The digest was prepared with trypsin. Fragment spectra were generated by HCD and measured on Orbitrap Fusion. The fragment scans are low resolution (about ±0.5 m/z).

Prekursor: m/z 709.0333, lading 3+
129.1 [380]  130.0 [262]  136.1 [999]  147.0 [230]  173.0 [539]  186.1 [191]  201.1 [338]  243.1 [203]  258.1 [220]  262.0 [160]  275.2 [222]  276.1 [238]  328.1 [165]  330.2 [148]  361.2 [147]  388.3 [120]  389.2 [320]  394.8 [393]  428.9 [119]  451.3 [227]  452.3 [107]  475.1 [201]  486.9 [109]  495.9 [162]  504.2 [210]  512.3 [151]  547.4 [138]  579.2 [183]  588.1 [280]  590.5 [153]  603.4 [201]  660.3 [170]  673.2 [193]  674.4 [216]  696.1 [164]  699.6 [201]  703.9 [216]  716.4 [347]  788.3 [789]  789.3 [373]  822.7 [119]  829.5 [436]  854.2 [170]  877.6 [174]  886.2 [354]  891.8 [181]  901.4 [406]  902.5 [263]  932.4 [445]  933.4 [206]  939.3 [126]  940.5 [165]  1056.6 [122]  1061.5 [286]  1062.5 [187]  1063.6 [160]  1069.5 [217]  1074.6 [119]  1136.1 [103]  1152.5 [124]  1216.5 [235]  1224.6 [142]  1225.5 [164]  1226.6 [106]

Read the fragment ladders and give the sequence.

Precursor: m/z 709.0333; charge: 3+; neutral mass: 2124.078 Da.

y ions: C-terminus first, starting mass water plus a proton (19.018):
y1 147.0: +128.0 = K/Q
y2 276.1: +129.1 = E
y3 389.2: +113.1 = L/I
y4 504.2: +115.0 = D
y5 603.4: +99.2 = V
y6 716.4: +113.0 = L/I
y8 932.4: +216.0 = possibly C + L/I, or D + T, or E + S
y9 1061.5: +129.1 = E
y10 1224.6: +163.1 = Y
From the final y ion to the whole peptide (MH+): 900.5 = an unassigned stretch

b series read N-terminus first; origin at a proton (1.007):
b2 275.2: +274.2 = a mass that would fit H + H
b3 388.3: +113.1 = L/I
b4 475.1: +86.8 = S
b 788.3: +313.2 = an unassigned stretch
b 901.4: +113.1 = L/I

Sequence with mass gaps: <274.2>LS<313.2>LYE<216.0>LVDLE(K/Q). L stands for leucine or isoleucine, which have the same mass.

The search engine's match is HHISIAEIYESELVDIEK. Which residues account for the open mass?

HH weighs 274.118, for the gap of 274.2.
IAE weighs 313.164, for the gap of 313.2.
SE weighs 216.075, for the gap of 216.0.
Calculated mass 2124.074 Da; observed 2124.078 Da.

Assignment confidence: high
Ions assigned:
- 147.0: y1 +K
- 276.1: y2 +E
- 389.2: y3 +I
- 504.2: y4 +D
- 603.4: y5 +V
- 716.4: y6 +L
- 932.4: y8 +SE
- 1061.5: y9 +E
- 1224.6: y10 +Y
- 275.2: b2 +HH
- 388.3: b3 +I
- 475.1: b4 +S
- 330.2: b6(2+) +IA
- 788.3: b7 +E
- 394.8: b7(2+)
- 901.4: b8 +I
- 451.3: b8(2+)
- 129.1: y1-18 or b2-18(2+)
- 258.1: y2-18 or b2-17
- 660.3: y11-18(2+) or b17(3+)
- 136.1: immonium Y
- 789.3: b7+i
- 902.5: b8+i
- 933.4: y8+i
- 1062.5: y9+i